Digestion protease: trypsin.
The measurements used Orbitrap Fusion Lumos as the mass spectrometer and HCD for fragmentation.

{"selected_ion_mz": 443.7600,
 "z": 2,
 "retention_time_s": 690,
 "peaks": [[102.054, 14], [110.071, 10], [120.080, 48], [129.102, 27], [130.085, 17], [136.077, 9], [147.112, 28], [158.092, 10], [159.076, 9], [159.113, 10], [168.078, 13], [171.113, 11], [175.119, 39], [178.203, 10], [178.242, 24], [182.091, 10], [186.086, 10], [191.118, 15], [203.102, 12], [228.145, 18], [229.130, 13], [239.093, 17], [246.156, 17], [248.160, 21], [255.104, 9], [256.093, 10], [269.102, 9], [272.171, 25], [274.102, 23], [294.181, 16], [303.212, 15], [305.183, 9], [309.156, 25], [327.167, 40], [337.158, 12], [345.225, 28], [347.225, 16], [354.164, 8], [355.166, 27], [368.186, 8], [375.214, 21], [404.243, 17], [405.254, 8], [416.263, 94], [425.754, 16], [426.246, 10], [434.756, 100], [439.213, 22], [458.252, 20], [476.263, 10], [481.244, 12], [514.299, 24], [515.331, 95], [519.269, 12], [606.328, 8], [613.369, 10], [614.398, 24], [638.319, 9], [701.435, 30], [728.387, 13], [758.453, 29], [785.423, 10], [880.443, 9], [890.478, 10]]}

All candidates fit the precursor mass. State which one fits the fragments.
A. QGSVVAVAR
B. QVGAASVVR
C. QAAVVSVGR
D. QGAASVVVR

Best fit: A

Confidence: very high
Annotated peaks:
precursor-H2O 2+ 434.756
y_5 515.331
y_4 416.263
y_1 175.119
y_7 701.435
y_8 758.453
y_3 345.225
b_4-NH3 355.166
y_6 614.398
y_2-H2O 228.145
y_2 246.156
y_2-NH3 229.130
b_2-H2O 168.078
internal VA 171.113
b_3-NH3 256.093
b_2 186.086
a_2 158.092